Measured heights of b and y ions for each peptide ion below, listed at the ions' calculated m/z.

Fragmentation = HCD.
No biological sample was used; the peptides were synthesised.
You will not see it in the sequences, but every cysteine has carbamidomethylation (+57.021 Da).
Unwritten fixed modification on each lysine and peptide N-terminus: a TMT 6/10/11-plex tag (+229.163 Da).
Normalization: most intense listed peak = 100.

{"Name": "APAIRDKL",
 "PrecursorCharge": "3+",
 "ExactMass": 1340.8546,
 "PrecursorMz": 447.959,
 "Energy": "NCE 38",
 "moz": [132.102, 301.207, 369.745, 380.748, 398.260, 427.258, 437.290, 469.297, 472.808, 489.360, 521.335, 582.381, 604.387, 853.509, 1041.662],
 "abundance": [2, 58, 10, 3, 6, 21, 2, 100, 3, 33, 49, 21, 33, 4, 2],
 "annotation": ["y1", "b1", "b5²⁺", "y4²⁺", "b2", "b6²⁺", "y5²⁺", "b3", "y6²⁺", "y2", "y7²⁺", "b4", "y3", "b6", "y7"]}

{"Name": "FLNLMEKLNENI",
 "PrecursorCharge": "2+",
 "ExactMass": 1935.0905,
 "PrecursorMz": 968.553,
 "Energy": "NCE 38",
 "moz": [377.239, 490.323, 604.366, 667.899, 717.450, 724.441, 781.462, 845.984, 848.490, 903.005, 977.533, 1088.615, 1219.655, 1446.782],
 "abundance": [100, 53, 65, 55, 47, 28, 38, 44, 28, 41, 24, 28, 26, 18],
 "annotation": ["b1", "b2", "b3", "b7²⁺", "b4", "b8²⁺", "b9²⁺", "b10²⁺", "b5", "b11²⁺", "b6", "y7", "y8", "y10"]}

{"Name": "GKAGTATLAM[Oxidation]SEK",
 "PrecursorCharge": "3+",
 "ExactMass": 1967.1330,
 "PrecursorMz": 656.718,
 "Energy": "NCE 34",
 "moz": [287.192, 322.728, 358.247, 370.197, 376.276, 386.758, 405.715, 437.282, 462.257, 472.800, 505.318, 523.324, 579.866, 592.350, 615.385, 688.902, 732.418, 739.386, 796.940, 810.423, 923.507, 944.593, 1024.555, 1045.641, 1158.725, 1229.762],
 "abundance": [1, 3, 4, 3, 30, 5, 2, 15, 2, 29, 19, 87, 87, 47, 100, 16, 4, 15, 5, 16, 4, 3, 2, 4, 3, 2],
 "annotation": ["b1", "b2²⁺", "b3²⁺", "y4²⁺", "y1", "b4²⁺", "y5²⁺", "b5²⁺", "y6²⁺", "b6²⁺", "y2", "b7²⁺", "b8²⁺", "y3", "b9²⁺", "b10²⁺", "b11²⁺", "y4", "b12²⁺", "y5", "y6", "b6", "y7", "b7", "b8", "b9"]}

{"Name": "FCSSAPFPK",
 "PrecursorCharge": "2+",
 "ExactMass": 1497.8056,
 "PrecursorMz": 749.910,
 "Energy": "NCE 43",
 "moz": [376.276, 377.239, 473.328, 537.269, 620.397, 624.301, 711.333, 717.450, 782.370, 788.487, 879.423, 1026.492],
 "abundance": [21, 27, 100, 16, 6, 16, 31, 13, 21, 2, 2, 3],
 "annotation": ["y1", "b1", "y2", "b2", "y3", "b3", "b4", "y4", "b5", "y5", "b6", "b7"]}

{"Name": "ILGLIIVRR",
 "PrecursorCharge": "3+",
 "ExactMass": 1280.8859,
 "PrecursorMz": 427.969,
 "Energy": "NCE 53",
 "moz": [175.119, 343.254, 430.288, 456.338, 513.360, 543.373, 626.444],
 "abundance": [100, 90, 3, 40, 63, 2, 6],
 "annotation": ["y1", "b1", "y3", "b2", "b3", "y4", "b4"]}

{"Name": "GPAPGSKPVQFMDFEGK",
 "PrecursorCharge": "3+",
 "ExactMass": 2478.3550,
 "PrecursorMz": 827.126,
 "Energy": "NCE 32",
 "moz": [287.192, 376.276, 384.244, 433.297, 455.282, 527.326, 562.340, 575.853, 609.356, 625.387, 689.416, 696.388, 709.408, 713.866, 762.951, 824.435, 885.984, 892.495, 936.010, 955.476, 959.518, 964.521, 1013.048, 1024.040, 1048.566, 1052.551, 1053.646, 1097.093, 1102.544, 1230.603, 1329.671, 1426.724],
 "abundance": [42, 23, 6, 68, 58, 87, 29, 10, 3, 55, 84, 10, 97, 3, 45, 42, 100, 10, 10, 35, 16, 6, 65, 32, 10, 6, 16, 32, 35, 19, 3, 35],
 "annotation": ["b1", "y1", "b2", "y2", "b3", "b7²⁺", "y3", "b8²⁺", "b5", "b9²⁺", "b10²⁺", "b6", "y4", "y10²⁺", "b11²⁺", "y5", "b13²⁺", "y11²⁺", "y12²⁺", "y6", "b14²⁺", "y13²⁺", "y14²⁺", "b15²⁺", "y15²⁺", "b16²⁺", "b7", "y16²⁺", "y7", "y8", "y9", "y10"]}

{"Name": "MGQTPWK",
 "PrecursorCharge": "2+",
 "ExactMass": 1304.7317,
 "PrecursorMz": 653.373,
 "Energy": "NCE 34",
 "moz": [361.211, 376.276, 418.232, 546.291, 562.355, 647.338, 659.408, 760.456, 888.514, 930.471, 945.536],
 "abundance": [33, 41, 16, 37, 7, 64, 100, 22, 4, 9, 27],
 "annotation": ["b1", "y1", "b2", "b3", "y2", "b4", "y3", "y4", "y5", "b6", "y6"]}

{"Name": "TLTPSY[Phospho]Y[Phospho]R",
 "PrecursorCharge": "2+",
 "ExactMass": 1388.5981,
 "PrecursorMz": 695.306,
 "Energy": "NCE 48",
 "moz": [175.119, 331.218, 418.149, 444.302, 545.350, 661.178, 729.434, 845.263],
 "abundance": [95, 100, 13, 61, 53, 4, 13, 19],
 "annotation": ["y1", "b1", "y2", "b2", "b3", "y3", "b5", "y5"]}